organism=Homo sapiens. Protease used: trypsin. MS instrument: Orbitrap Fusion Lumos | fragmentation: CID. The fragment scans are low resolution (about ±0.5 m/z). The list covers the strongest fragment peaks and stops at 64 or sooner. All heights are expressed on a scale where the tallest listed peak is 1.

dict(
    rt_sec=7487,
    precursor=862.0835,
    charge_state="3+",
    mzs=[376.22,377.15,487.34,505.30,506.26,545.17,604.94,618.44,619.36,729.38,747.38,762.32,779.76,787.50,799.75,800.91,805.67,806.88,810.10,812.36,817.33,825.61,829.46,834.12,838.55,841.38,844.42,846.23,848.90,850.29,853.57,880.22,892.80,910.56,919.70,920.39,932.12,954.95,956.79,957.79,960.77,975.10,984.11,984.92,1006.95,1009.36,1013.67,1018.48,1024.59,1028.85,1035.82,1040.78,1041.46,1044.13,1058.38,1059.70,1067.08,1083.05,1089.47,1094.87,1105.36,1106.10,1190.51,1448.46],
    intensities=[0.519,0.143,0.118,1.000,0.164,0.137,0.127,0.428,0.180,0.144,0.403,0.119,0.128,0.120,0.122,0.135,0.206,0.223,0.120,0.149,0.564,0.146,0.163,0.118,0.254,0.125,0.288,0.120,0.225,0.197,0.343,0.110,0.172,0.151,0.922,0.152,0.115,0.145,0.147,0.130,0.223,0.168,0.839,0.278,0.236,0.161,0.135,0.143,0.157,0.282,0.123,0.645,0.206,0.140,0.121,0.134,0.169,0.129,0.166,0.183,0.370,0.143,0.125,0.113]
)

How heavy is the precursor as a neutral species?
2583.229 Da, obtained as 3 × (m/z − 1.00728).

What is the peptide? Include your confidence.
SNEDVNSSELDEEYLIELEK[TMT6plex]
Estimated probability: 99%

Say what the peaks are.
y1 +K[TMT6plex] at 376.22, y2 +E at 505.30, y3 +L at 618.44, y4 +E at 747.38, y11(2+) at 812.36, y13(2+) +SE at 920.39, b5 at 545.17, b11 at 1190.51, b13 +EE at 1448.46, b17(2+) at 984.11, b18(2+) +L at 1040.78, b19(2+) +E at 1105.36, b16-H2O(2+) at 910.56, b17-H2O(2+) at 975.10, y6(2+) or y2-H2O at 487.34, y4-H2O or b7-NH3 at 729.38, y1+i at 377.15, y2+i at 506.26, y3+i at 619.36

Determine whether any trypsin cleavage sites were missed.
Count: 0.

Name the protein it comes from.
Tetratricopeptide repeat protein 1 (TTC1, Q99614), residues 83 to 102.